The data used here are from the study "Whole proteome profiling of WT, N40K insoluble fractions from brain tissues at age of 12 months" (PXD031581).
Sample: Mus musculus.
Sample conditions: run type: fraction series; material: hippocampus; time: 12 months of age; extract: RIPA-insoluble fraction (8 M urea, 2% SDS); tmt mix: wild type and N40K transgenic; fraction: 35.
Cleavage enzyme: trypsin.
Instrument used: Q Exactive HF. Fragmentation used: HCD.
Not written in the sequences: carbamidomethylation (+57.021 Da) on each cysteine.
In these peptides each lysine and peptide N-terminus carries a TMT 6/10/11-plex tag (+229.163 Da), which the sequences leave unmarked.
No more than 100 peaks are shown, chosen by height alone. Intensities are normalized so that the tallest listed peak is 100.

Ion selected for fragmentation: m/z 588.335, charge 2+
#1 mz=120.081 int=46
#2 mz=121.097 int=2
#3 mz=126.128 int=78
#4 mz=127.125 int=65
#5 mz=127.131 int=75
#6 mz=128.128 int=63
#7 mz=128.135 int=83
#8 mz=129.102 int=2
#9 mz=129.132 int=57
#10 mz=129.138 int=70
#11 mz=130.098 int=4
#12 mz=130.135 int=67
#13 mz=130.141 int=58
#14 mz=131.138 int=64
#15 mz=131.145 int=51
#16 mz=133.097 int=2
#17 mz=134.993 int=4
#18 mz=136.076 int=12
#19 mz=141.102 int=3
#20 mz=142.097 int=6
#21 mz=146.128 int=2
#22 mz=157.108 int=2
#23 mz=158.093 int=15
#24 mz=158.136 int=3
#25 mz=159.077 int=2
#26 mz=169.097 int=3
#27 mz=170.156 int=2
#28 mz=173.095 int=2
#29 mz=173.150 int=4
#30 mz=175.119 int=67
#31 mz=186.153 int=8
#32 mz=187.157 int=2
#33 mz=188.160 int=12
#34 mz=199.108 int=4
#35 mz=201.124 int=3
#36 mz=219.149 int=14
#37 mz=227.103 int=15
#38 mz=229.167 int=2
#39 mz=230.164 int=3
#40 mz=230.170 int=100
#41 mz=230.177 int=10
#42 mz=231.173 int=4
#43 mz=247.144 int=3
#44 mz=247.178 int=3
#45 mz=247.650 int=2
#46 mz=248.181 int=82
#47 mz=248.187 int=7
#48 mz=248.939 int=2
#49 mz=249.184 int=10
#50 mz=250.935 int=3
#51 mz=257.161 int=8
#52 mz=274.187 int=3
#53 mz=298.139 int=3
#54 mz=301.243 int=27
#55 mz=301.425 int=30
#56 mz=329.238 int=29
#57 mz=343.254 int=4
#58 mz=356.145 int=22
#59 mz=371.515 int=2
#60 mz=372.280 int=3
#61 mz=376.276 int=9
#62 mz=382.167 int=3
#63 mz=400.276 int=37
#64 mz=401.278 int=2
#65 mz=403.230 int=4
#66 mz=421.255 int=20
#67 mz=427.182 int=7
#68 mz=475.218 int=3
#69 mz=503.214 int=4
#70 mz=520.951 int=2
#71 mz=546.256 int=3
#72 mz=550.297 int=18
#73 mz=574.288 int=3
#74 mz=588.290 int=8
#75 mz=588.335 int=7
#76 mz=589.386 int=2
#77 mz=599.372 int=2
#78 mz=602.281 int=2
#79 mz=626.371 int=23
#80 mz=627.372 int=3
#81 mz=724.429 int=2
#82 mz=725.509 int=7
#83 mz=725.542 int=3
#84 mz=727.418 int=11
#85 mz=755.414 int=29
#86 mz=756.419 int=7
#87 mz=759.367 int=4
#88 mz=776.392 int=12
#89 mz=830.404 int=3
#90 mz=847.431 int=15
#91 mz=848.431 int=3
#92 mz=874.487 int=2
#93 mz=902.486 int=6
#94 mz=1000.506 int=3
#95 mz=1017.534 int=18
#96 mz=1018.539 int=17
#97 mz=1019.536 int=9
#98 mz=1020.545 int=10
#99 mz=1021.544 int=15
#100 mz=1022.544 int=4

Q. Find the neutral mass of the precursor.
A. The m/z less the proton mass (1.00728), all multiplied by 2, is 1174.655 Da.

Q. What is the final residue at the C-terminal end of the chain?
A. R, that is, arginine.

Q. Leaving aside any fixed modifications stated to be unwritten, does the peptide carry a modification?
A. No, there is none to report.

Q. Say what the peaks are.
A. 175.119 -> y1; 274.187 -> y2; 421.255 -> y3; 550.297 -> y4; 776.392 -> y6; 847.431 -> y7; 329.238 -> b1; 400.276 -> b2; 626.371 -> b4; 755.414 -> b5; 902.486 -> b6; 157.108 -> y1-H2O; 158.093 -> y1-NH3; 257.161 -> y2-NH3; 759.367 -> y6-NH3; 830.404 -> y7-NH3; 301.243 -> a1; 372.280 -> a2; 727.418 -> a5; 874.487 -> a6; 588.335 -> precursor++; 141.102 -> AP-CO internal; 169.097 -> AP internal; 199.108 -> PE-CO internal; 219.149 -> FV-CO internal; 227.103 -> PE internal; 247.144 -> FV internal; 298.139 -> APE internal; 356.145 -> PEE internal; 427.182 -> APEE internal; 503.214 -> PEEF internal; 602.281 -> PEEFV internal; 120.081 -> imm F; 230.170 -> intact tag; 126.128 -> reporter; 127.125 -> reporter; 127.131 -> reporter; 128.128 -> reporter; 128.135 -> reporter; 129.132 -> reporter; 129.138 -> reporter; 130.135 -> reporter; 130.141 -> reporter; 131.138 -> reporter; 131.145 -> reporter; 231.173 -> intact tag isotope; 401.278 -> b2 isotope; 627.372 -> b4 isotope; 756.419 -> b5 isotope; 848.431 -> y7 isotope

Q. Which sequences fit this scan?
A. VAPEEFVR
Reliability: confident

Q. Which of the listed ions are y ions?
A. y1, y2, y3, y4, y6 and y7.

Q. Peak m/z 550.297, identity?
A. You are looking at y4 at m/z 550.297, which corresponds to the last 4 residues (EFVR), charge 1+.